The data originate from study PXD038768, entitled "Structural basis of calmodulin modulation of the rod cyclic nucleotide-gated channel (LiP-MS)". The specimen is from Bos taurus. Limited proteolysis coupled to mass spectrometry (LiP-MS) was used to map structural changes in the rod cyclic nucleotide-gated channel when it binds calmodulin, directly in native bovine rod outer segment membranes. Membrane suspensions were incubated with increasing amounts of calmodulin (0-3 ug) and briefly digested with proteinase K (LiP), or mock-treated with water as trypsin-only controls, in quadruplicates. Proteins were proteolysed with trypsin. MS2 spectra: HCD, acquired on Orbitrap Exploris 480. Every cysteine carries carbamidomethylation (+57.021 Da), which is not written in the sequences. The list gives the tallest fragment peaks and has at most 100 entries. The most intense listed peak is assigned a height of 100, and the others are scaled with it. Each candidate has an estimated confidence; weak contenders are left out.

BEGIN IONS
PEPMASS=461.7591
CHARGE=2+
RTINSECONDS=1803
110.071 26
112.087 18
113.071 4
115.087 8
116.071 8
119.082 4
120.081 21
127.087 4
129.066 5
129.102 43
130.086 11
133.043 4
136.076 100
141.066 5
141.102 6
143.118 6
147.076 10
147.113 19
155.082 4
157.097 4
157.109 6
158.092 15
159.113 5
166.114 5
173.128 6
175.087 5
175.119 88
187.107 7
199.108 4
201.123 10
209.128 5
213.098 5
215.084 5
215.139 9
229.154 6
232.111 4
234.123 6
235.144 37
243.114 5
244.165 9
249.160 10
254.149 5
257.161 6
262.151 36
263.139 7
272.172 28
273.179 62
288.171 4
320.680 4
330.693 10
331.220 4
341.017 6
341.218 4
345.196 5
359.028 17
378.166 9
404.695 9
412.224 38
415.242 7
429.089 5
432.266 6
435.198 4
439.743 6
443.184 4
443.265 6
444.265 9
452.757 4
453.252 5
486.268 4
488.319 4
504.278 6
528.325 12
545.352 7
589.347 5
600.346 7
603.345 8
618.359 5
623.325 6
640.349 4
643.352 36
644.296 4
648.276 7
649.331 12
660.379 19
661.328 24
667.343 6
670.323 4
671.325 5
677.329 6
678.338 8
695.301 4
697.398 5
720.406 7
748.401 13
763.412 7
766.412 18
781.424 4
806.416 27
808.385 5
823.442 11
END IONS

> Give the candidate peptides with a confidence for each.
{"VYDITRR": "near certain"}

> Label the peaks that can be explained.
112.087 imm(R-NH3); 136.076 imm(Y); 157.109 y1-H2O; 158.092 y1-NH3; 175.119 y1; 215.139 internal IT; 235.144 a2; 263.139 b2; 273.179 y4++; 330.693 y5++; 331.220 y2; 378.166 b3; 412.224 y6++; 415.242 y3-NH3; 432.266 y3; 452.757 parent-H2O++; 486.268 internal DITR; 528.325 y4-NH3; 545.352 y4; 643.352 y5-NH3; 660.379 y5; 720.406 a6; 748.401 b6; 806.416 y6-NH3; 823.442 y6

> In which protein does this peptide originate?
RAB2B, member RAS onco family (RAB2B, E1BC58), residues 85 to 91 (not unique: other genes encoding it, 2).